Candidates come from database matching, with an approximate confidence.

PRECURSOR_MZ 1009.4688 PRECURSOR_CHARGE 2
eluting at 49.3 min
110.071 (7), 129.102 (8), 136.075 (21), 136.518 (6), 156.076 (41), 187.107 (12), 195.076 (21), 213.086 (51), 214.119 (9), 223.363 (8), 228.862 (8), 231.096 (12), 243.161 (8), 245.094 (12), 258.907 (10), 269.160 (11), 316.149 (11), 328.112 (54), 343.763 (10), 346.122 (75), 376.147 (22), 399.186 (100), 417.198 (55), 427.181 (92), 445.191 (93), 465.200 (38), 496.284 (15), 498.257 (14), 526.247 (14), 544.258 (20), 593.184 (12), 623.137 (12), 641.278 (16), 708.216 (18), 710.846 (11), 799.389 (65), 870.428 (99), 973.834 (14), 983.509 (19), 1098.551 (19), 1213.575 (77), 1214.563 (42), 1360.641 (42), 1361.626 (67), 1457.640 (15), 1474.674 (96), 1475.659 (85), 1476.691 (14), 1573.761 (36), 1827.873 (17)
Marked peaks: y1 156.076, y2 269.160, y4 496.284, y7 799.389, y8 870.428, y9 983.509, y11 1213.575, y12 1360.641, y13 1474.674, b2 231.096, b3 346.122, b4 445.191, b5 544.258, y13-NH3 1457.640, b2-H2O 213.086, b3-H2O 328.112, b4-H2O 427.181, b5-H2O 526.247, b6-NH3 641.278, a4 417.198, internal VN 214.119, internal TDV 316.149, imm H 110.071
Proposed peptide: ETDVVNFDDIASSENLLH (confident, 99%)
Modifications: none; Molecular formula: C86H132N22O34; Monoisotopic mass: 2016.9276 Da; Explained intensity: 61%; Neutral mass: 2016.923 Da; Order not shown by the fragments: E1-T2, S12-E14, N15-L16

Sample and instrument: The sample was taken from Homo sapiens. These are HCD spectra.